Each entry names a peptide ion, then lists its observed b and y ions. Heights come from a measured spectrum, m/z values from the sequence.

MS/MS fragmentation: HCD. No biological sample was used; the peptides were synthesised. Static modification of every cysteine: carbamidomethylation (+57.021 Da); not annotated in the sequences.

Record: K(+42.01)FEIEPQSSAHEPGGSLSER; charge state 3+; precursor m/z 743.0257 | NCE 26
175.119 / 20 [y1],
318.181 / 390 [b2],
391.194 / 10 [y3],
401.706 / 10 [y8²⁺],
447.224 / 330 [b3],
534.757 / 30 [y10²⁺],
560.308 / 100 [b4],
570.276 / 20 [y11²⁺],
613.792 / 10 [y12²⁺],
648.815 / 20 [b11²⁺],
657.308 / 50 [y13²⁺],
689.350 / 90 [b5],
705.353 / 20 [y7],
713.336 / 80 [b12²⁺],
721.337 / 20 [y14²⁺],
769.863 / 1000 [y15²⁺],
802.405 / 440 [y8],
834.385 / 340 [y16²⁺],
890.927 / 420 [y17²⁺],
931.448 / 90 [y9],
955.448 / 780 [y18²⁺],
1028.982 / 240 [y19²⁺],
1068.507 / 80 [y10],
1139.544 / 30 [y11],
1226.576 / 20 [y12],
1313.608 / 30 [y13],
1538.719 / 20 [y15]

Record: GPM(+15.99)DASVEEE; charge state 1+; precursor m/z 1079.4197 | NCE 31
302.117 / 280 [b3],
417.144 / 860 [b4],
488.181 / 1000 [b5],
575.213 / 460 [b6],
674.281 / 370 [b7],
803.324 / 260 [b8],
932.367 / 240 [b9]

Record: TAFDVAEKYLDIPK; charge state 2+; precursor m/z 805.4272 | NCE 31
147.113 / 90 [y1],
173.092 / 200 [b2],
244.166 / 1000 [y2],
320.160 / 50 [b3],
357.250 / 190 [y3],
435.187 / 210 [b4],
472.277 / 50 [y4],
534.256 / 70 [b5],
538.803 / 20 [y9²⁺],
585.361 / 40 [y5],
588.337 / 70 [y10²⁺],
605.293 / 40 [b6],
627.306 / 20 [b11²⁺],
645.851 / 70 [y11²⁺],
719.385 / 250 [y12²⁺],
734.336 / 40 [b7],
748.424 / 80 [y6],
754.903 / 40 [y13²⁺],
862.430 / 20 [b8],
876.519 / 70 [y7],
1005.562 / 80 [y8],
1025.494 / 40 [b9],
1076.599 / 190 [y9],
1138.578 / 30 [b10],
1175.667 / 50 [y10],
1253.605 / 160 [b11],
1290.694 / 70 [y11],
1366.689 / 100 [b12],
1437.762 / 40 [y12]

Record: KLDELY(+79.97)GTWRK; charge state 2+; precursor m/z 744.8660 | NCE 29
147.113 / 60 [y1],
242.186 / 160 [b2],
303.214 / 50 [y2],
357.213 / 230 [b3],
599.340 / 60 [b5],
624.276 / 230 [y9²⁺],
647.362 / 250 [y5],
671.813 / 300 [b10²⁺],
680.818 / 1000 [y10²⁺],
842.370 / 60 [b6],
890.392 / 250 [y6],
1003.476 / 80 [y7],
1132.519 / 170 [y8],
1247.546 / 410 [y9],
1360.630 / 220 [y10]

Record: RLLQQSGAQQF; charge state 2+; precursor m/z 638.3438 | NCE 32
166.086 / 390 [y1],
270.192 / 60 [b2],
294.145 / 240 [y2],
383.277 / 270 [b3],
392.227 / 40 [b7²⁺],
422.203 / 50 [y3],
427.746 / 120 [b8²⁺],
491.775 / 50 [b9²⁺],
511.335 / 380 [b4],
555.804 / 130 [b10²⁺],
639.394 / 360 [b5],
726.426 / 270 [b6],
783.447 / 620 [b7],
854.484 / 1000 [b8],
982.543 / 990 [b9]

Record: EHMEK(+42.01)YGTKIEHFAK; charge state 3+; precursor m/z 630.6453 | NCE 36
147.113 / 460 [y1],
183.113 / 20 [y3²⁺],
218.150 / 500 [y2],
267.109 / 1000 [b2],
365.218 / 300 [y3],
398.149 / 270 [b3],
436.753 / 30 [y7²⁺],
502.277 / 290 [y4],
515.788 / 30 [y9²⁺],
527.192 / 60 [b4],
597.319 / 70 [y10²⁺],
631.320 / 260 [y5],
682.372 / 120 [y11²⁺],
694.829 / 30 [b11²⁺],
697.297 / 170 [b5],
744.404 / 290 [y6],
746.893 / 130 [y12²⁺],
763.359 / 90 [b12²⁺],
812.414 / 250 [y13²⁺],
860.361 / 60 [b6],
872.499 / 150 [y7],
917.382 / 30 [b7],
973.547 / 90 [y8],
1018.430 / 30 [b8],
1030.568 / 270 [y9],
1193.631 / 230 [y10],
1259.609 / 110 [b10]

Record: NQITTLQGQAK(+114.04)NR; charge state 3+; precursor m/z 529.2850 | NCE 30
175.119 / 50 [y1],
243.109 / 640 [b2],
266.154 / 10 [y3²⁺],
289.162 / 180 [y2],
301.672 / 40 [y4²⁺],
356.193 / 140 [b3],
365.701 / 20 [y5²⁺],
394.212 / 80 [y6²⁺],
457.241 / 40 [b4],
458.241 / 150 [y7²⁺],
514.783 / 240 [y8²⁺],
531.300 / 260 [y3],
558.288 / 30 [b5],
565.307 / 140 [y9²⁺],
602.337 / 540 [y4],
615.831 / 360 [y10²⁺],
672.373 / 170 [y11²⁺],
730.395 / 190 [y5],
787.417 / 1000 [y6],
915.476 / 420 [y7],
1028.560 / 90 [y8],
1129.607 / 50 [y9],
1230.655 / 20 [y10]

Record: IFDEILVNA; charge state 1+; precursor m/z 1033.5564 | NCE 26
204.098 / 90 [y2],
261.160 / 60 [b2],
303.166 / 40 [y3],
376.187 / 150 [b3],
416.250 / 50 [y4],
505.229 / 880 [b4],
529.334 / 20 [y5],
618.313 / 1000 [b5],
731.397 / 460 [b6],
830.466 / 170 [b7],
944.509 / 30 [b8]